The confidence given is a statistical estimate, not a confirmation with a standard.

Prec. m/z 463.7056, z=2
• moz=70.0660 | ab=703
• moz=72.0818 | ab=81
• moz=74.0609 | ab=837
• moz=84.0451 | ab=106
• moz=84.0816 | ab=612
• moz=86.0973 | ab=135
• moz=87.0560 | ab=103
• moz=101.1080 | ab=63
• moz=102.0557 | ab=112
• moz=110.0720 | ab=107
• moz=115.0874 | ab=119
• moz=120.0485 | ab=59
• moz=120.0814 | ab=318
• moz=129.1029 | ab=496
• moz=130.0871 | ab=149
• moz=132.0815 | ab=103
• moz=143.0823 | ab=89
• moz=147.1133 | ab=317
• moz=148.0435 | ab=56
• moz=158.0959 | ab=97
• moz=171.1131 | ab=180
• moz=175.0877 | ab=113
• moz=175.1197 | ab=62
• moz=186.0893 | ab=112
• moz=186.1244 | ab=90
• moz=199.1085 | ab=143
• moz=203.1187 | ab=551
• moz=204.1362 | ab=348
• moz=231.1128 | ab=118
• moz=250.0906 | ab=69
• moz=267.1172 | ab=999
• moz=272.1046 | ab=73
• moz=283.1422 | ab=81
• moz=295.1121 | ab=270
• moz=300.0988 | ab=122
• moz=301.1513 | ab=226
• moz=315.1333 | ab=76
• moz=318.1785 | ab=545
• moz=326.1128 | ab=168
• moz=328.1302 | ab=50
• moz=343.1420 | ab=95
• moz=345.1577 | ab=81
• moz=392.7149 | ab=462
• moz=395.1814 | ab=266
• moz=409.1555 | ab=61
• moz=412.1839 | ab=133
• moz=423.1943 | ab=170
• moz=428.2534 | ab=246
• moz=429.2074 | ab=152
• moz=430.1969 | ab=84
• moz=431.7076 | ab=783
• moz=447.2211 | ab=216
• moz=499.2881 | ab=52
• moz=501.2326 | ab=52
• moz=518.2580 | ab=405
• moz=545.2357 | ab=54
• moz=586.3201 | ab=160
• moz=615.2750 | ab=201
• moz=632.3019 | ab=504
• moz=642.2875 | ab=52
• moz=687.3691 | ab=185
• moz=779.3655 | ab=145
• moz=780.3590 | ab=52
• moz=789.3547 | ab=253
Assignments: imm E-18 = 84.05, imm K-17 = 84.08, imm N = 87.06, imm K = 101.11, imm E = 102.06, a1 = 120.05, imm F = 120.08, y1-18 = 129.10, y1-17 = 130.09, y1 = 147.11, y2-18 = 186.12, y2 = 204.14, b2-64 = 231.11, a2 = 267.12, b2 = 295.11, y3-17 = 301.15, int. NAE = 315.13, y3 = 318.18, b3-64 = 345.16, b3 = 409.16, y4-18 = 429.21, y4-17 = 430.20, precursor-64(2+) = 431.71, y4 = 447.22, y5-17 = 501.23, y5 = 518.26, b5-64 = 545.24, y6-17 = 615.28, y6 = 632.30, y7 = 779.37
Best candidate: M[+15.9949]FNAENGK - 0.99
Mods: oxidation on M1; Formula: C38H59N11O14S; Share of listed intensity explained: 56%; Bond coverage: 7 of 7; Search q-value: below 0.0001; Source protein: Transaldolase (TALDO1, P37837); Position in protein: 330-337; Neutral mass: 925.397 Da; Residues the ladder does not order: none
Looks chimeric with: AAPTSAPPSK, 2+, precursor 463.75. Ions: b2 = 143.08, y4 = 428.25, y5 = 499.29, y6 = 586.32, y7 = 687.37

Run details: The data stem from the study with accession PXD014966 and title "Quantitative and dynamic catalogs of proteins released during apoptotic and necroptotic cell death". The origin of the sample is Homo sapiens. Conditions of this sample: time: 7 h; method: label-free. Proteins were proteolysed with trypsin. Fragmentation by HCD.